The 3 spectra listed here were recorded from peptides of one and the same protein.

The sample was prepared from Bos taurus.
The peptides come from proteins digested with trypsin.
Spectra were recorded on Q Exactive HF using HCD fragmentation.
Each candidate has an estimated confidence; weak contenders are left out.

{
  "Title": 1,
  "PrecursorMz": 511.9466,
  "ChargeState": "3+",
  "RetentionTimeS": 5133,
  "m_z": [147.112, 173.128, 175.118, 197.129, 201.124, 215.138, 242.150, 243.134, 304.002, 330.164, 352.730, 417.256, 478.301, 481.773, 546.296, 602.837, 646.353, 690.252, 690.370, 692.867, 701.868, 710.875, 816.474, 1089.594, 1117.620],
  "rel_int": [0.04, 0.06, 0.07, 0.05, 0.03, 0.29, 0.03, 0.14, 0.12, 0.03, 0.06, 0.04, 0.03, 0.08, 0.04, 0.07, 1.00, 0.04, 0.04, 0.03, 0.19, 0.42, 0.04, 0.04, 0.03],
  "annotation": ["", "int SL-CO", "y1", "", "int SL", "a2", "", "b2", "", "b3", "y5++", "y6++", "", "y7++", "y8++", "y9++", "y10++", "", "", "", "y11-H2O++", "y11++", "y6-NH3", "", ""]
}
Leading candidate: IESLEEEIRFLR
Probability correct: 0.99

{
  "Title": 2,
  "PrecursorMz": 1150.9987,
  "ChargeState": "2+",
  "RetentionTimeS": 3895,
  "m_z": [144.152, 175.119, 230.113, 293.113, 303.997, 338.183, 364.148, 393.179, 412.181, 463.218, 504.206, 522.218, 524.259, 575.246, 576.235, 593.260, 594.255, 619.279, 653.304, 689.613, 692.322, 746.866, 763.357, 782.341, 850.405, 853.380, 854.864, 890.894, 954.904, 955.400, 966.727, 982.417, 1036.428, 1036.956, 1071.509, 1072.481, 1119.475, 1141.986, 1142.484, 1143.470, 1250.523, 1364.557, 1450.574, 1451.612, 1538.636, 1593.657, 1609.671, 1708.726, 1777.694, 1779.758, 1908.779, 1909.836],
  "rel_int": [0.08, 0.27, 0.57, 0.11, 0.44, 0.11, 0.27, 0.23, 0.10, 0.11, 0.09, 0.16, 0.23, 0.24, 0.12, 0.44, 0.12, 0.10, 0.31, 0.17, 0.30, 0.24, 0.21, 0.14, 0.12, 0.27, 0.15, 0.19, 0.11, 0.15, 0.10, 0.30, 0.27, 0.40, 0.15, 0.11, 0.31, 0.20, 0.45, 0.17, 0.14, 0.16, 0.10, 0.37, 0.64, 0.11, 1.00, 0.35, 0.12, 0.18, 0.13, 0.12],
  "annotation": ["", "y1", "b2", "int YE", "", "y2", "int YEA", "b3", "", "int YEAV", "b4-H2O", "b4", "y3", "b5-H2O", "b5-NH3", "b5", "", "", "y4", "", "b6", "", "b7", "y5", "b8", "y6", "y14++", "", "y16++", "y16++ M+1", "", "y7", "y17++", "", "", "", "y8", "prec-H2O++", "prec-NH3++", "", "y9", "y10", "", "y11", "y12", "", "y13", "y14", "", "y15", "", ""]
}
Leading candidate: TQYEAVASSNMHEAEEWYR
Probability correct: 0.99

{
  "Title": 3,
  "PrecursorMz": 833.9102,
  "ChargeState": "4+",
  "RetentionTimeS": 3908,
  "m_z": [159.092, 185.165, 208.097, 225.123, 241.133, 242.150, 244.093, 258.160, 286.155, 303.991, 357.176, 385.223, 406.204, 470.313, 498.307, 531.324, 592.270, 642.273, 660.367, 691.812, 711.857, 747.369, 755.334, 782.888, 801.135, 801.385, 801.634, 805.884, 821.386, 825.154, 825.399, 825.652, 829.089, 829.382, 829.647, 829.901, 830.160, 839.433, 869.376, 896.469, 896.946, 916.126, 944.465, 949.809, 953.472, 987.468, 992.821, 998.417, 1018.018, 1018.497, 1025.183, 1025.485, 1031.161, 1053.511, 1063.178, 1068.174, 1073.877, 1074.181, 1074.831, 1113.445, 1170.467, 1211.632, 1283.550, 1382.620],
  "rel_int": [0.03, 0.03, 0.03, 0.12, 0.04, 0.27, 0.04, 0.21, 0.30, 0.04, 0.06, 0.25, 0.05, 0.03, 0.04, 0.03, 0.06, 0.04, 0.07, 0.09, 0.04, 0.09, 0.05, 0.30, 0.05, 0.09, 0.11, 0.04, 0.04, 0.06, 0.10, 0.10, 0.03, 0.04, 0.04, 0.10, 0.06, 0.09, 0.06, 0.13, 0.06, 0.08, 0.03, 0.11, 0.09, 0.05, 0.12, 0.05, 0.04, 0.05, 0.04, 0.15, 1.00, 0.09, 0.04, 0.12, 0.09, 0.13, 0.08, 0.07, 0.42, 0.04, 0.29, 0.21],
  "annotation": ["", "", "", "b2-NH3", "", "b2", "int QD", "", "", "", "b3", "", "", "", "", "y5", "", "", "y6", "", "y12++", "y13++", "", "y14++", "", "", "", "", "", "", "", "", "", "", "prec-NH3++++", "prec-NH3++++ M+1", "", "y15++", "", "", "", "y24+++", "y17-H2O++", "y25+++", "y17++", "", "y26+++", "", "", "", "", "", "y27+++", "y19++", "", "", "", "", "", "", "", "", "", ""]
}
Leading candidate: LQDETNQRLEAENNLAAYRQEADEATLAR
Probability correct: 0.99
Probably co-isolated: WVVIGDENYGEGSSR, charge 2, m/z 834.39; its peaks: 286.155 (b2); 385.223 (b3); 406.204 (y4); 498.307 (b4); 592.270 (y6); 755.334 (y7); 869.376 (y8); 998.417 (y9); 1113.445 (y10); 1170.467 (y11); 1283.550 (y12); 1382.620 (y13)

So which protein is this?
Glial fibrillary acidic protein (GFAP, Q28115).

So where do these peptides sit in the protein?
LQDETNQRLEAENNLAAYRQEADEATLAR (151-179), IESLEEEIRFLR (186-197), TQYEAVASSNMHEAEEWYR (236-254).

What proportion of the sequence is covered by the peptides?
60 of 428 amino acid residues (14%).